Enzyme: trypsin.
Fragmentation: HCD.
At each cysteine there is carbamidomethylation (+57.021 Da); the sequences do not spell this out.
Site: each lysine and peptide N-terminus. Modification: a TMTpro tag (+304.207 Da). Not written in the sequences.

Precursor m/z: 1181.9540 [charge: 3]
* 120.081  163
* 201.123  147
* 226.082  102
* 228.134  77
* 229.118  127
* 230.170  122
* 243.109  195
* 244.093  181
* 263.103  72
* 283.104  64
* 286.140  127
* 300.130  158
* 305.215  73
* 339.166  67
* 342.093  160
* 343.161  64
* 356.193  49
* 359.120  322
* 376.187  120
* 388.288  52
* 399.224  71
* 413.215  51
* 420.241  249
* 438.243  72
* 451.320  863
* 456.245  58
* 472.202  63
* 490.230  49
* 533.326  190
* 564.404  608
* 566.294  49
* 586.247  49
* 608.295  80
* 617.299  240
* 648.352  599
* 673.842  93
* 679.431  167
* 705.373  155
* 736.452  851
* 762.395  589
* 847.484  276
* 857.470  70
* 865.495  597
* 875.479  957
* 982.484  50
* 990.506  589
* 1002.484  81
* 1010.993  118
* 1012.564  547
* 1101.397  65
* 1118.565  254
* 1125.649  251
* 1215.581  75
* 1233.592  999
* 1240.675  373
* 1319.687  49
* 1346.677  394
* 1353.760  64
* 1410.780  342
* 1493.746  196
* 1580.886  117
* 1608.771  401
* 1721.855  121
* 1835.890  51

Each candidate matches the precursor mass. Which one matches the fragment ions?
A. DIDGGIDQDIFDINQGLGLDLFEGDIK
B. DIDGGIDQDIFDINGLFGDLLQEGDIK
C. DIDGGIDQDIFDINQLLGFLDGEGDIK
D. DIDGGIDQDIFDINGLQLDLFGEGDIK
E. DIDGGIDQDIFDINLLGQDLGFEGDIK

DIDGGIDQDIFDINQGLGLDLFEGDIK (A). b and y ions with a match: 25 for A, 19 for B, 20 for C, 20 for D and 20 for E.

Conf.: very high
Annotated peaks: 451.320 (y1), 564.404 (y2), 679.431 (y3), 736.452 (y4), 865.495 (y5), 1012.564 (y6), 1125.649 (y7), 1240.675 (y8), 1353.760 (y9), 1410.780 (y10), 1580.886 (y12), 420.241 (b1), 533.326 (b2), 648.352 (b3), 705.373 (b4), 762.395 (b5), 875.479 (b6), 990.506 (b7), 1118.565 (b8), 1233.592 (b9), 1346.677 (b10), 1493.746 (b11), 1608.771 (b12), 1721.855 (b13), 1835.890 (b14), 847.484 (y5-H2O), 857.470 (b6-H2O), 1215.581 (b9-H2O), 201.123 (internal-ID-CO), 228.134 (internal-IN), 229.118 (internal-ID), 243.109 (internal-NQ), 244.093 (internal-DQ), 263.103 (internal-FD), 286.140 (internal-IDG), 300.130 (internal-NQG), 343.161 (internal-DIN), 356.193 (internal-INQ), 359.120 (internal-DQD), 376.187 (internal-DIF), 399.224 (internal-LGLD), 413.215 (internal-INQG), 472.202 (internal-IDQD), 490.230 (internal-FDIN), 120.081 (imm. F), 305.215 (intact tag)